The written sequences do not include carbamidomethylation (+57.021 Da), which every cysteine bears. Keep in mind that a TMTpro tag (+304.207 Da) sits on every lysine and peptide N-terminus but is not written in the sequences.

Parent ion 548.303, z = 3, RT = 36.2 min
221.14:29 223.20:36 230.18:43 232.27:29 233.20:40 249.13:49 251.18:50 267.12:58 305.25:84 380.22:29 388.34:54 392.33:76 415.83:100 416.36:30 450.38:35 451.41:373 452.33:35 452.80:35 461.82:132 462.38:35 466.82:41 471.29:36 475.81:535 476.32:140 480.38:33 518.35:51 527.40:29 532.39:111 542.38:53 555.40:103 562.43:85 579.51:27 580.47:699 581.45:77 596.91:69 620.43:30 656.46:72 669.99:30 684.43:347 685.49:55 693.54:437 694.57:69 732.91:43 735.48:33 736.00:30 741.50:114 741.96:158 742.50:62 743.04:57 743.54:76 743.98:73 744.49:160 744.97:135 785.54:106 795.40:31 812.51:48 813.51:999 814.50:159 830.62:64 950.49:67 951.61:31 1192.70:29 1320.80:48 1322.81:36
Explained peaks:
  451.41 y1
  580.47 y2
  693.54 y3
  830.62 y4
  415.83 y4²⁺
  480.38 y5²⁺
  392.33 b1
  555.40 b2
  684.43 b3
  813.51 b4
  950.49 b5
  475.81 b5²⁺
  532.39 b6²⁺
  1192.70 b7
  596.91 b7²⁺
  562.43 y2-H2O
  466.82 b5-H2O²⁺
  527.40 a2
  656.46 a3
  452.33 y1 isotope
  581.45 y2 isotope
  685.49 b3 isotope
  694.57 y3 isotope
  814.50 b4 isotope
  951.61 b5 isotope
Top hit: SYEEHLEK
Probability correct: 0.99
Other contenders: none
PTMs: only the fixed ones
Formula: C61[13C]14H117N13[15N]4O23
Cleavages seen: 7 of 7
Source protein: Small ribosomal subunit protein uS15m (MRPS15, P82914)
Protein positions: 138-145
Neutral mass: 1641.887 Da
Stretches of unproven order: none

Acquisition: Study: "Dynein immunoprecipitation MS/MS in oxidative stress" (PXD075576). The sample is from Homo sapiens. Peptides were produced with trypsin as the protease. Tandem mass spectra were obtained on Orbitrap Eclipse by means of HCD fragmentation. Fragment m/z values are accurate only to about 0.5.